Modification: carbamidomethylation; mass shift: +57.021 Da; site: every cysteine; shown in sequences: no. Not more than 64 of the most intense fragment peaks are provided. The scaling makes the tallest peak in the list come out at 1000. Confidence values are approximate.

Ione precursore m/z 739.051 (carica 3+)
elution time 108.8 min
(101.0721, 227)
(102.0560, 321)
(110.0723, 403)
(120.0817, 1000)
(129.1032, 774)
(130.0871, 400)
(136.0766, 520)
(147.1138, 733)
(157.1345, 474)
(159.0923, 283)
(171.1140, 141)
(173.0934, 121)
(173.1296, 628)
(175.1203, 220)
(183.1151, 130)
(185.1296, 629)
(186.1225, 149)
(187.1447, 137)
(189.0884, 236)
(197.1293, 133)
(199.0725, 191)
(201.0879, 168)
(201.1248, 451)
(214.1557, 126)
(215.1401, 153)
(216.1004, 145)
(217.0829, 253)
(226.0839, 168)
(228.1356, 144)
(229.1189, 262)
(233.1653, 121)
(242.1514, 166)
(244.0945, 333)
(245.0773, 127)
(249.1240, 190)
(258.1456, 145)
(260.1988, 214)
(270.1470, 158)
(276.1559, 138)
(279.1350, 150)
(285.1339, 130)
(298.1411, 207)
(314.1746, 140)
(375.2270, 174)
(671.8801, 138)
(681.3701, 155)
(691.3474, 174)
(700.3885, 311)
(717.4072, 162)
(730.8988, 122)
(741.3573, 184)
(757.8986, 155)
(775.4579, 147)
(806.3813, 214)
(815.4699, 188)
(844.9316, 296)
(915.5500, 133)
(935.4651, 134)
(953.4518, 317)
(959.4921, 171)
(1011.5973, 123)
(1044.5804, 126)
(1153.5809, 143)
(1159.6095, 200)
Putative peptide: LAENVSSN(deam)GPSFHVSSIDLLK - high, 98%
Chemical formula: C97H155N25O34
Calculated mass: 2214.1168 Da
Explained intensity: 41%
Cleavages seen: 11 of 20
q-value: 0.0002
Protein match: Hydroxyacyl-thioester dehydratase (CAALFM_C403200CA, A0A1D8PLR8)
Observed mass: 2214.131 Da
Residues whose order the peaks leave open: L1-A2, N4-V5, P10-F12, H13-V14, S15-D18
Fragment assignments: 102.0560 -> E immonium; 110.0723 -> H immonium; 120.0817 -> F immonium; 129.1032 -> y1-H2O; 130.0871 -> y1-NH3; 147.1138 -> y1; 157.1345 -> a2; 185.1296 -> b2; 187.1447 -> y3(2+); 260.1988 -> y2; 314.1746 -> b3; 671.8801 -> y12(2+); 700.3885 -> y13(2+); 757.8986 -> y14(2+); 775.4579 -> y7; 844.9316 -> y16(2+); 1011.5973 -> y9

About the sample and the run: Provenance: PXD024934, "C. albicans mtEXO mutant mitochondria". Sample origin: Candida albicans. Proteolytic enzyme: trypsin. Data were collected with HCD fragmentation on LTQ Orbitrap Elite.